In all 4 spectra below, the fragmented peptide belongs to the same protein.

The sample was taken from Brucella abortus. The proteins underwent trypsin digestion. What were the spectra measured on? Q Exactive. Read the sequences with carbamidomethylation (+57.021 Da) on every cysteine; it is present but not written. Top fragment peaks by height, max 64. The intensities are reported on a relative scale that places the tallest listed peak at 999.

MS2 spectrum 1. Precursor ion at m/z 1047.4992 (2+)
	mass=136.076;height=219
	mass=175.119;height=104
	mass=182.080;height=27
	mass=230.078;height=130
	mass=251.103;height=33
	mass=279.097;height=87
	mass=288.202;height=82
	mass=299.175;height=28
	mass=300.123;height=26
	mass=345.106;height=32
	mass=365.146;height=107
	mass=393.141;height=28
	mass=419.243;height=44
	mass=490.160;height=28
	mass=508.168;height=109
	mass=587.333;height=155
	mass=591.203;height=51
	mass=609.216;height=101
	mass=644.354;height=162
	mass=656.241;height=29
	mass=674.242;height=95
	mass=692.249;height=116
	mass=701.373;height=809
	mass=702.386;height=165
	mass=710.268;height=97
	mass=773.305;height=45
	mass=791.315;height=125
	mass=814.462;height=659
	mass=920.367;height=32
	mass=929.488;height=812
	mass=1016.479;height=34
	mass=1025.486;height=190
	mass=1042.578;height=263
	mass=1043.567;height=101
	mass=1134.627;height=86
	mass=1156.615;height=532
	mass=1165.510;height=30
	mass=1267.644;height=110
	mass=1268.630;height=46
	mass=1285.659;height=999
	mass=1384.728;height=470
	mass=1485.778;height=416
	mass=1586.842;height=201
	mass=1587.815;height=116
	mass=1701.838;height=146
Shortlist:
- GGDYDTTVENIDIGGPAMIR: 99%
Explained peaks: y1 +R = 175.119 | y2 +I = 288.202 | y3 +M = 419.243 | y5 +PA = 587.333 | y6 +G = 644.354 | y7 +G = 701.373 | y8 +I = 814.462 | y9 +D = 929.488 | y10 +I = 1042.578 | y11 +N = 1156.615 | y12 +E = 1285.659 | y13 +V = 1384.728 | y14 +T = 1485.778 | y15 +T = 1586.842 | y16 +D = 1701.838 | b3 +GGD = 230.078 | b4 +Y = 393.141 | b5 +D = 508.168 | b6 +T = 609.216 | b7 +T = 710.268 | b11 = 1165.510 | y12-H2O = 1267.644 | y12-NH3 = 1268.630 | b5-H2O = 490.160 | b6-H2O = 591.203 | b7-H2O = 692.249 | b8-H2O = 791.315 | b9-H2O = 920.367 | a4 = 365.146 | internal DY-CO = 251.103 | internal DY = 279.097 | Y immonium = 136.076

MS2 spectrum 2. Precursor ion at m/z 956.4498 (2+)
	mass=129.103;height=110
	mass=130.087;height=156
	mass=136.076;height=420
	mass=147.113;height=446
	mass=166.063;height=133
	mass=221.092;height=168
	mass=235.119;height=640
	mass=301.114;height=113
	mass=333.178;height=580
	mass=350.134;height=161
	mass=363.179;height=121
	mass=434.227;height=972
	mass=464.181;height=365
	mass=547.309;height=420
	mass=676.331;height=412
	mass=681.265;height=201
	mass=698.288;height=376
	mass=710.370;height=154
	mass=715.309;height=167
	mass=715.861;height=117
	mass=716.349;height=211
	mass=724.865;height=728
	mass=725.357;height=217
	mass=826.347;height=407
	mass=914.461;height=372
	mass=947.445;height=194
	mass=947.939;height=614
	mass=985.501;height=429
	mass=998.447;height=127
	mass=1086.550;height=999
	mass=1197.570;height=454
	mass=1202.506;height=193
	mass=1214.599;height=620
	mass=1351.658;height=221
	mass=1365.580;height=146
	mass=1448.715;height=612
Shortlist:
- YGENPHQTAGFYLTGEK: 99%
Explained peaks: y1 +K = 147.113 | y3 +GE = 333.178 | y4 +T = 434.227 | y5 +L = 547.309 | y6 +Y = 710.370 | y8 +GF = 914.461 | y9 +A = 985.501 | y10 +T = 1086.550 | y11 +Q = 1214.599 | y12 +H = 1351.658 | y12++ = 676.331 | y13 +P = 1448.715 | y13++ = 724.865 | b2 +YG = 221.092 | b3 +E = 350.134 | b4 +N = 464.181 | b6 +PH = 698.288 | b7 +Q = 826.347 | b9 +TA = 998.447 | b11 +GF = 1202.506 | b12 +Y = 1365.580 | y1-H2O = 129.103 | y1-NH3 = 130.087 | y11-NH3 = 1197.570 | y13-H2O++ = 715.861 | y13-NH3++ = 716.349 | b6-NH3 = 681.265 | p-H2O++ = 947.445 | p-NH3++ = 947.939 | internal PH = 235.119 | internal GEN = 301.114 | internal PHQ = 363.179 | Y immonium = 136.076

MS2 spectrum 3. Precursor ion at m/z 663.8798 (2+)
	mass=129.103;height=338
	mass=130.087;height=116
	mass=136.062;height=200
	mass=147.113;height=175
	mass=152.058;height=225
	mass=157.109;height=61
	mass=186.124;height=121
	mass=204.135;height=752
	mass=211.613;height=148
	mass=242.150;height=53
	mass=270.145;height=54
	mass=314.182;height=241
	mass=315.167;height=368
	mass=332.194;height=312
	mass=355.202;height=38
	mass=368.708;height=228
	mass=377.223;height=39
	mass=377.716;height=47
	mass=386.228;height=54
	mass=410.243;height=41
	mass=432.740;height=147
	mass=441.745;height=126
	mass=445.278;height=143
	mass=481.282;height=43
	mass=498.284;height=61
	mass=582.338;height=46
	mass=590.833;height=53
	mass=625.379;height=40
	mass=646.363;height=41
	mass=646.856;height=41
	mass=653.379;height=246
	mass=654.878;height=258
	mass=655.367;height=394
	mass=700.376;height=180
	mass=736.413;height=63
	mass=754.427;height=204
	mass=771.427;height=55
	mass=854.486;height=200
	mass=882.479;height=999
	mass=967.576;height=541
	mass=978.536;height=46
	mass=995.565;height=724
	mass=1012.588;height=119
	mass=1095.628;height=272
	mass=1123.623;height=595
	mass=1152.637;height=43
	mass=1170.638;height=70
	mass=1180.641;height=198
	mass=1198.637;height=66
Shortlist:
- RPGVATATQLQGK: 99%
Explained peaks: y1 +K = 147.113 | y2 +G = 204.135 | y3 +Q = 332.194 | y4 +L = 445.278 | y12 = 1170.638 | b5 = 481.282 | b6 +T = 582.338 | b7 +A = 653.379 | b8 +T = 754.427 | b8++ = 377.716 | b9 +Q = 882.479 | b9++ = 441.745 | b10 +L = 995.565 | b10++ = 498.284 | b11 +Q = 1123.623 | b12 +G = 1180.641 | b12++ = 590.833 | y1-H2O = 129.103 | y1-NH3 = 130.087 | y2-H2O = 186.124 | y3-H2O = 314.182 | y3-NH3 = 315.167 | y12-H2O = 1152.637 | b8-H2O = 736.413 | b8-H2O++ = 368.708 | b9-H2O++ = 432.740 | b10-NH3 = 978.536 | a7 = 625.379 | a9 = 854.486 | a10 = 967.576 | a11 = 1095.628 | p-H2O++ = 654.878 | p-NH3++ = 655.367 | internal QL = 242.150

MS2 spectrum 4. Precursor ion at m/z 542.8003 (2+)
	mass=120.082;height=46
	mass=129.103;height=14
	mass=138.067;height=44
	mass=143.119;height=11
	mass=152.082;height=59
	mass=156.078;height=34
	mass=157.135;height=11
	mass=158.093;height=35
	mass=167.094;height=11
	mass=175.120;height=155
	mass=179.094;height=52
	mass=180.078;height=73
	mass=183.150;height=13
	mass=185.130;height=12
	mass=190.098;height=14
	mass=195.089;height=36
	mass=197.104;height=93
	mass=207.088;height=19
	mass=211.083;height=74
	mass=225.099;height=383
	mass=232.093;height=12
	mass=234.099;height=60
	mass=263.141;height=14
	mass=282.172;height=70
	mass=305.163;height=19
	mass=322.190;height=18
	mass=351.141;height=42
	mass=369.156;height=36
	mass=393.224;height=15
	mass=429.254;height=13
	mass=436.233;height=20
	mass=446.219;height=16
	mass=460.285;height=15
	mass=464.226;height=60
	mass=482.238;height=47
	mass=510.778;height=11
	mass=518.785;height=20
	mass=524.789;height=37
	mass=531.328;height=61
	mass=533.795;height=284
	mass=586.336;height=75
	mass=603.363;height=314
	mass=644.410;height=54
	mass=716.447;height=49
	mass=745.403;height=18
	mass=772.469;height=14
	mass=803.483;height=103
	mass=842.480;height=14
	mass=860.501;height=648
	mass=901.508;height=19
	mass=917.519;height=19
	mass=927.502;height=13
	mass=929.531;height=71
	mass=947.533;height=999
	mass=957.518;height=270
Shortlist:
- HSGSLPLAFR: 99%
Explained peaks: y1 +R = 175.120 | y2 +F = 322.190 | y3 +A = 393.224 | y5 +PL = 603.363 | y6 +L = 716.447 | y7 +S = 803.483 | y8 +G = 860.501 | y9 +S = 947.533 | b2 +HS = 225.099 | b4 +GS = 369.156 | b5 +L = 482.238 | y1-NH3 = 158.093 | y2-NH3 = 305.163 | y5-NH3 = 586.336 | y9-H2O = 929.531 | b2-H2O = 207.088 | b4-H2O = 351.141 | b5-H2O = 464.226 | b8-H2O = 745.403 | a2 = 197.104 | p-H2O++ = 533.795 | internal LA-CO = 157.135 | internal LA = 185.130 | internal SGS = 232.093 | F immonium = 120.082

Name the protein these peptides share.
Bifunctional purine biosynthesis protein PurH (purH, Q57B71).

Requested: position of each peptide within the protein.
GGDYDTTVENIDIGGPAMIR (126-145), HSGSLPLAFR (173-182), YGENPHQTAGFYLTGEK (228-244), RPGVATATQLQGK (245-257).

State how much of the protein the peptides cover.
60 of 538 residues; coverage 11%.